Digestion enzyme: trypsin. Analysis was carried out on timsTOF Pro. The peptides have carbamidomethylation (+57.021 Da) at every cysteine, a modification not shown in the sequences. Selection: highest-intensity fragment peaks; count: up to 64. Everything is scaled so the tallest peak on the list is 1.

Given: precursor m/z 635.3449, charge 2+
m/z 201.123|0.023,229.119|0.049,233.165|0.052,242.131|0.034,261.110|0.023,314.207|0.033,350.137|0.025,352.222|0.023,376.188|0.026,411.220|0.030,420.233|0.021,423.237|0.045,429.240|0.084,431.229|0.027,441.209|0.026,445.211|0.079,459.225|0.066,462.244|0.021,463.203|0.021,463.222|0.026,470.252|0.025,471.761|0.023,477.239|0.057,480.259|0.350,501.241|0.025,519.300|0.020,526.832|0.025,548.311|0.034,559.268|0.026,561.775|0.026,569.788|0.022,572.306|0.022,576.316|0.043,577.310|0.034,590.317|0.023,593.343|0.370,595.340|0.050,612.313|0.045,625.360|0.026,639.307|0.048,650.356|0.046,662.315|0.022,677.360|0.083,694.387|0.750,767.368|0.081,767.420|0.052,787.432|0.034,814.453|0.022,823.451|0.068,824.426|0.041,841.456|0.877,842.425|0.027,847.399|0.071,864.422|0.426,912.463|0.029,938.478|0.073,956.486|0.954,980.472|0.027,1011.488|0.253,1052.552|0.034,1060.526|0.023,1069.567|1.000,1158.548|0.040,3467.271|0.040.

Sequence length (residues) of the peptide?
Residue count: 11.

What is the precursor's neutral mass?
1268.675 Da, found by subtracting 1.00728 from the m/z and multiplying the difference by 2.

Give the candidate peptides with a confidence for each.
SILDFTIGFTR
Match confidence: confident, 99%

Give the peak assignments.
423.24,y3
480.26,y4
593.34,y5
694.39,y6
841.46,y7
956.49,y8
1069.57,y9
201.12,b2
314.21,b3
429.24,b4
677.36,b6
462.24,y4-H2O
463.22,y4-NH3
576.32,y5-NH3
823.45,y7-H2O
824.43,y7-NH3
938.48,y8-H2O
1052.55,y9-NH3
411.22,b4-H2O
229.12,int LD
376.19,int LDF
477.24,int LDFT